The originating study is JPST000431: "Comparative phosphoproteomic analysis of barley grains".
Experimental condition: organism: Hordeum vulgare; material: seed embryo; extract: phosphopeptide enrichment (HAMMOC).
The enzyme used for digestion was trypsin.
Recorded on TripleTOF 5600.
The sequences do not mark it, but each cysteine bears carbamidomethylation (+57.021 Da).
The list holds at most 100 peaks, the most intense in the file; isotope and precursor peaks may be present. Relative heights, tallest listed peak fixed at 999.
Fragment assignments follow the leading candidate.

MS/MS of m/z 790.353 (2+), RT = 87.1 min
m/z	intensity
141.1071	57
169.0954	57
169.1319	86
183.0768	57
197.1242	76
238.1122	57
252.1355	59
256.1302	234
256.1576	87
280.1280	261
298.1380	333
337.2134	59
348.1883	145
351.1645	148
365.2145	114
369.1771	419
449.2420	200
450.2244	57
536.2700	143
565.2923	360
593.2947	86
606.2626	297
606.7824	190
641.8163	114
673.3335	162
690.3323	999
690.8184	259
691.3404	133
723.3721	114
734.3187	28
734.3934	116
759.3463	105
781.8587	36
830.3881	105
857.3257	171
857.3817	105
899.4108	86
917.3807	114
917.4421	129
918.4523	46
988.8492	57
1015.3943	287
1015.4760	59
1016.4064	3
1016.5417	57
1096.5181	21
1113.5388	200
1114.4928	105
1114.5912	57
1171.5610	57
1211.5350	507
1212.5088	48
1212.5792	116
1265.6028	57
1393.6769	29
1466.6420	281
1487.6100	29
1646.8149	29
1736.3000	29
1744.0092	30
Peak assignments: 169.0954: internal PA | 183.0768: b2-H2O+ | 256.1302: internal SPA | 280.1280: b3-H2O+ | 298.1380: b3+ | 351.1645: b4-H2O+ | 365.2145: internal PAPV | 369.1771: b4+ | 449.2420: y4+ | 536.2700: y5+ | 565.2923: b6+ | 593.2947: y6+ | 606.2626: y12++ | 690.3323: y7+ | 691.3404: y7+ iso1 | 723.3721: b8+ | 759.3463: y8-H3PO4+ | 830.3881: y9-H3PO4+ | 857.3257: y8+ | 917.4421: y10-H3PO4+ | 918.4523: y10-H3PO4+ iso1 | 1015.3943: y10+ | 1016.4064: y10+ iso1 | 1113.5388: y12-H3PO4+ | 1114.4928: y11+ | 1211.5350: y12+ | 1466.6420: y15+
Match: (ac)-ASPAPVSAS(ph)PGSSSQK
Confidence in the match: 99%
Theoretical neutral mass: 1578.6927 Da
Backbone bonds with an ion: 10 of 15
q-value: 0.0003
Observed mass: 1578.691 Da